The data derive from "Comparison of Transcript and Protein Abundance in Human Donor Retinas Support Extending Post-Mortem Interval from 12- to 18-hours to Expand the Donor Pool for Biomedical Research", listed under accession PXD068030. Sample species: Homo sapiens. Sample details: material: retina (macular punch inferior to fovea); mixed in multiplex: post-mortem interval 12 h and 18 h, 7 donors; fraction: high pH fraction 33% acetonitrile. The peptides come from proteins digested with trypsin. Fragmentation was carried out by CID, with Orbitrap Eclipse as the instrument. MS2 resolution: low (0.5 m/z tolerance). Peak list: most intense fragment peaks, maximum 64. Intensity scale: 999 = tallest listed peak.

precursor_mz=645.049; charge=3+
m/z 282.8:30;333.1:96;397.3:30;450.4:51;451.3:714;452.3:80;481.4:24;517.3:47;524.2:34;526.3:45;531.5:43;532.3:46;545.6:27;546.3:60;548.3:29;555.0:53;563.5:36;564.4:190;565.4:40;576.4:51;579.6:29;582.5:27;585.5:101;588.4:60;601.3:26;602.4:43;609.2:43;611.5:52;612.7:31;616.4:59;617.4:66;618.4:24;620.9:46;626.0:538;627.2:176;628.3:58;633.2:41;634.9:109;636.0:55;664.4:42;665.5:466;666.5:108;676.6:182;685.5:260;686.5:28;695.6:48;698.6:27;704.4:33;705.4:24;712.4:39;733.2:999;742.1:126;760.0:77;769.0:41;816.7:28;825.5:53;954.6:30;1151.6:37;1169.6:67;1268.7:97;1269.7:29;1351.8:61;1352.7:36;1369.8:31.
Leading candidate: LGLIEWLENTVTLK[TMTpro]
Conf.: high
PTMs: a TMTpro tag on K14 | Formula: C84[13C]7H150N18[15N]2O25 | Calculated mass: 1932.1257 Da | Bond coverage: 9 of 13 | Species: Homo sapiens
Explained peaks:
| m/z | ion |
|---|---|
| 282.8 | y2²⁺ |
| 333.1 | y3²⁺ |
| 397.3 | b4 |
| 451.3 | y1 |
| 452.3 | y1 13C |
| 526.3 | b5 |
| 555.0 | y7²⁺ |
| 564.4 | y2 |
| 565.4 | y2 13C |
| 585.5 | b10²⁺ |
| 611.5 | y8²⁺ |
| 626.0 | b11-H2O²⁺ |
| 634.9 | b11²⁺ |
| 665.5 | y3 |
| 666.5 | y3 13C |
| 676.6 | b12-H2O²⁺ |
| 685.5 | b12²⁺ |
| 704.4 | y9²⁺ |
| 712.4 | b6 |
| 733.2 | b13-H2O²⁺ |
| 742.1 | b13²⁺ |
| 769.0 | y10²⁺ |
| 954.6 | b8 |
| 1151.6 | b10-H2O |
| 1169.6 | b10 |
| 1268.7 | b11 |
| 1269.7 | b11 13C |
| 1351.8 | b12-H2O |
| 1369.8 | b12 |